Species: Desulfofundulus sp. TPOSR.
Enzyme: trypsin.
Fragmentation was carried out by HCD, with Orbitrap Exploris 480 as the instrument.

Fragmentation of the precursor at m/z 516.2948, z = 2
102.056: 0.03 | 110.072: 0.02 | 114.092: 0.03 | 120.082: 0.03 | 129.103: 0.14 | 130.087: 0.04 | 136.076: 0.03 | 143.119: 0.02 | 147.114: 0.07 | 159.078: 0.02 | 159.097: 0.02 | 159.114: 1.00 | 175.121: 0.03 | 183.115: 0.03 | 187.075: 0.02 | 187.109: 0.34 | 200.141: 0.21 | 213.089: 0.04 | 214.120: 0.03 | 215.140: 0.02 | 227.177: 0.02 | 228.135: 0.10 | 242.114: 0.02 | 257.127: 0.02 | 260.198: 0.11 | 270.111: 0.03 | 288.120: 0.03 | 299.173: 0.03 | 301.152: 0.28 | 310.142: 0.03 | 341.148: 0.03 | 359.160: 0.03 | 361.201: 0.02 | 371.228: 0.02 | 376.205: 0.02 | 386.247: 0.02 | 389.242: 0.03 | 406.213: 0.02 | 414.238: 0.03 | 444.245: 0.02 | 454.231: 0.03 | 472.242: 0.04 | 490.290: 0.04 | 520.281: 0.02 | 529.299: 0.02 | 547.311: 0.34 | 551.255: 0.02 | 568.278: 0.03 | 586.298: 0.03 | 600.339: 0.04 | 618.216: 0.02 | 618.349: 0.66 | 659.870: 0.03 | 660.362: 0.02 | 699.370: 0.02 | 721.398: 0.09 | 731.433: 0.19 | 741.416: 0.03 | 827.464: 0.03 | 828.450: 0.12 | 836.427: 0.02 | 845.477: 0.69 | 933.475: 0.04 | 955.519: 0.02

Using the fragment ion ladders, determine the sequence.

Neutral precursor mass: 1030.575 Da, from m/z 516.2948 at charge 2+.

We read the y series from the C-terminus, starting from water plus a proton (19.018):
y1 147.114: +128.096 = K
y2 260.198: +113.084 = L/I
y3 389.242: +129.044 = E
y4 490.290: +101.048 = T
y5 547.311: +57.021 = G
y6 618.349: +71.038 = A
y7 731.433: +113.084 = L/I
y8 845.477: +114.044 = N
MH+ - last y ion: 186.11 = a gap that could be S + V

The b series is read from the N-terminus and starts from a proton (1.007):
b2 187.109: +186.102 = a gap that could be S + V
b3 301.152: +114.043 = N
b4 414.238: +113.086 = L/I

Putting the steps together: <186.102>NLAGTELK. This is not a full sequence. Leu and Ile weigh the same, so both are written L.

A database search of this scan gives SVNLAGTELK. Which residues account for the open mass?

186.102 = SV (calculated 186.100)
Total: 1030.566 Da calculated, 1030.575 Da from the precursor.

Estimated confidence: 99%
Interpreted peaks: 147.114 -> y1, 260.198 -> y2, 389.242 -> y3, 490.290 -> y4, 547.311 -> y5, 618.349 -> y6, 731.433 -> y7, 845.477 -> y8, 187.109 -> b2, 301.152 -> b3, 414.238 -> b4, 129.103 -> y1-18, 130.087 -> y1-17, 371.228 -> y3-18, 529.299 -> y5-18, 600.339 -> y6-18, 827.464 -> y8-18, 828.450 -> y8-17, 159.114 -> a2, 159.078 -> int(GT), 200.141 -> int(NL-28), 214.120 -> int(VN), 228.135 -> int(NL), 270.111 -> int(GTE-18), 288.120 -> int(GTE), 299.173 -> int(NLA), 359.160 -> int(AGTE), 102.056 -> imm(E)